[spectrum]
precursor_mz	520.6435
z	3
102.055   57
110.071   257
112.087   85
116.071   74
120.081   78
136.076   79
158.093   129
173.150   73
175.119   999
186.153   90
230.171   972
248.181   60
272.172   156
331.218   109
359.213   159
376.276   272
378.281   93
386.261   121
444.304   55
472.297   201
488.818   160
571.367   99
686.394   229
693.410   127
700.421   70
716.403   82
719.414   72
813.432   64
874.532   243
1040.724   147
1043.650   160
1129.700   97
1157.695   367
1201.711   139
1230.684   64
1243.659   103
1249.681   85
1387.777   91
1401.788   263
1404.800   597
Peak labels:
ion	m/z
y1 +R	175.119
y5	874.532
y8 +LVD	1201.711
b1 +(tmt)-E	359.213
b2 +L	472.297
b3 +V	571.367
b4 +D	686.394
b5 +K(tmt)	1043.650
b6 +N	1157.695
b8++ +ID	693.410
y1-NH3	158.093
a1	331.218
a2	444.304
a6	1129.700
internal-DK(tmt)NI	700.421
imm E	102.055
imm R-NH3	112.087
intact tag	230.171
Sequence: (tmt)-ELVDK(tmt)NIDR - near certain
PTMs: a TMT 6/10/11-plex tag on the N-terminus and a TMT 6/10/11-plex tag on K5
Calculated mass: 1558.9085 Da
Share of listed intensity explained: 58%
Bond coverage: 7 of 8
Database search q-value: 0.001
Species: Homo sapiens
Measured neutral mass: 1558.909 Da
Order taken from the database: I7-D8

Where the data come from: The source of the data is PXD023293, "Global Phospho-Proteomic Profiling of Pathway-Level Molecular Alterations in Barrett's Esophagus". Biological source: Homo sapiens. Digestion: trypsin. Instrument for these spectra: Q Exactive HF-X. The peak lists were processed by MaxQuant, which moves fragments of known charge to their 1+ m/z.